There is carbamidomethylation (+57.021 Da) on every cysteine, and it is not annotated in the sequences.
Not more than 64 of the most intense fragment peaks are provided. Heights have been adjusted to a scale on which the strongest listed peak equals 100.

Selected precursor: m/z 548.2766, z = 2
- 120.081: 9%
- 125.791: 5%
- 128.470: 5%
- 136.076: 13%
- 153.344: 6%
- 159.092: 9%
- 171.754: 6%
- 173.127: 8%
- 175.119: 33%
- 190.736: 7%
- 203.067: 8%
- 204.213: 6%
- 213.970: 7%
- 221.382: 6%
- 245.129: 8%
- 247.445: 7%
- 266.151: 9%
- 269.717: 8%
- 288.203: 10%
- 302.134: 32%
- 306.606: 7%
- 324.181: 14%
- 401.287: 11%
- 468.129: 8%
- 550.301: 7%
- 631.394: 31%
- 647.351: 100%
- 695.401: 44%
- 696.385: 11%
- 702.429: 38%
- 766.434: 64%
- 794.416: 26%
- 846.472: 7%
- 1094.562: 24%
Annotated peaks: y1 at 175.12; y4 at 550.30; y5 at 647.35; y5²⁺ at 324.18; y6 at 794.42; b2 at 203.07; b3 at 302.13; imm(F) at 120.08
Candidate peptides:
1. SDVFPFLDR (prob. 0.99)
Modified residues: none | Formula: C51H74N12O15 | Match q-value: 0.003 | Observed mass: 1094.539 Da | Order not fixed by the main ion series: S1-D2, F6-D8

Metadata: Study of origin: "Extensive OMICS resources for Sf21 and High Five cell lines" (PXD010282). Organisms in this study: Spodoptera frugiperda and Trichoplusia ni. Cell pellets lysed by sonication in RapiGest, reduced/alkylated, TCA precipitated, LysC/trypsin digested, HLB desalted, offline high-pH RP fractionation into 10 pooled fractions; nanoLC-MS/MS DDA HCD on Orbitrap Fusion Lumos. Experimental condition: strain: High Five; material: cells; extract: tryptic peptides, high pH reversed-phase prefractionated; method: MaxQuant Andromeda peak list, HCD FTMS. The proteins were cleaved with trypsin. The peak lists were processed by MaxQuant, which moves fragments of known charge to their 1+ m/z.